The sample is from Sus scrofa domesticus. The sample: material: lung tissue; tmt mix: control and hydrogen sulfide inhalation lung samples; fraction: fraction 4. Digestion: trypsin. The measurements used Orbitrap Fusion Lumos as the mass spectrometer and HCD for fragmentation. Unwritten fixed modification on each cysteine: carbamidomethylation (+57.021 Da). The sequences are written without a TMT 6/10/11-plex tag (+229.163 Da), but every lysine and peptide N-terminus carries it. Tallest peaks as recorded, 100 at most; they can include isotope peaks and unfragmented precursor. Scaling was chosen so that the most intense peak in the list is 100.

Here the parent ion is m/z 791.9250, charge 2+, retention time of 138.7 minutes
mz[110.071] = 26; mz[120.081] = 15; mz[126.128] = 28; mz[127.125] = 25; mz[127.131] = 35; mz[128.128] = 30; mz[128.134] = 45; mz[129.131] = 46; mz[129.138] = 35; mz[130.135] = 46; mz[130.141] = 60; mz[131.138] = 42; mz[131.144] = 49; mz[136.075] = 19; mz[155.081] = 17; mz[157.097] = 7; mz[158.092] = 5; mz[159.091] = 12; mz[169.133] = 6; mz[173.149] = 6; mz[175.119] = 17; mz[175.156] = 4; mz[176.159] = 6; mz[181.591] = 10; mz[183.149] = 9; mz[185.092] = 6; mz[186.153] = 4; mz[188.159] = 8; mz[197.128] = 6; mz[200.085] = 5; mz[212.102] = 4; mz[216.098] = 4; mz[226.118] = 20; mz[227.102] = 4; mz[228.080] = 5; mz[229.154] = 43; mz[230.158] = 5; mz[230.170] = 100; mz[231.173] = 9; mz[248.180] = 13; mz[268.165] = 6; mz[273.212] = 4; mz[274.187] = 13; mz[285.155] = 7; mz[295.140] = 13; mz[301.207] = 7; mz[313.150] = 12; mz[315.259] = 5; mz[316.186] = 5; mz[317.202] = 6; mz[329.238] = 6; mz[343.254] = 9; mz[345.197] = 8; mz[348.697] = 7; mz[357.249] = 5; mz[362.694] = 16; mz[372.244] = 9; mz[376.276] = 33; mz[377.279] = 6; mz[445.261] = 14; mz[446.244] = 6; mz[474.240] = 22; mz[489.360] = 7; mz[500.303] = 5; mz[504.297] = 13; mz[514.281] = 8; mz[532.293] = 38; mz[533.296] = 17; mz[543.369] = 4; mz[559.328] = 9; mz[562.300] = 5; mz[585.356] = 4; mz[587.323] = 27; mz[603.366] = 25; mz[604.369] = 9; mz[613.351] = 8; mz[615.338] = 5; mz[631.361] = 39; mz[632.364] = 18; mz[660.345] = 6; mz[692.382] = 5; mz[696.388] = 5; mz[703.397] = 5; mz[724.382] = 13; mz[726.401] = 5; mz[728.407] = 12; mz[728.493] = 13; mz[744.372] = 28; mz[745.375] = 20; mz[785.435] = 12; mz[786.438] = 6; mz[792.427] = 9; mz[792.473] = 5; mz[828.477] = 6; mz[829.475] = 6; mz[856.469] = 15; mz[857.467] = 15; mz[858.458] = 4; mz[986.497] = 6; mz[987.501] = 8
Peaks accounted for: 126.128 reporter, 127.125 reporter, 127.131 reporter, 128.128 reporter, 128.134 reporter, 129.131 reporter, 129.138 reporter, 130.135 reporter, 130.141 reporter, 131.138 reporter, 131.144 reporter, 159.091 immonium W, 216.098 int GAS, 226.118 int PGA, 229.154 y(2), 230.158 y(2) isotope, 230.170 intact tag, 231.173 intact tag isotope, 313.150 int PGAS, 316.186 y(3), 317.202 b(1), 445.261 b(2), 504.297 a(3), 514.281 b(3)-H2O, 532.293 b(3), 533.296 b(3) isotope, 603.366 a(4), 604.369 a(4) isotope, 613.351 b(4)-H2O, 631.361 b(4), 632.364 b(4) isotope, 728.407 b(5), 785.435 b(6), 786.438 b(6) isotope, 828.477 a(7), 829.475 a(7) isotope, 856.469 b(7), 857.467 b(7) isotope
Candidate sequences:
- SQSVPGAWPGASPL | 99%
Mods: only the fixed ones | Error: +0.0 ppm | Matched intensity: 61% | Order taken from the database: W8-A11, P13-L14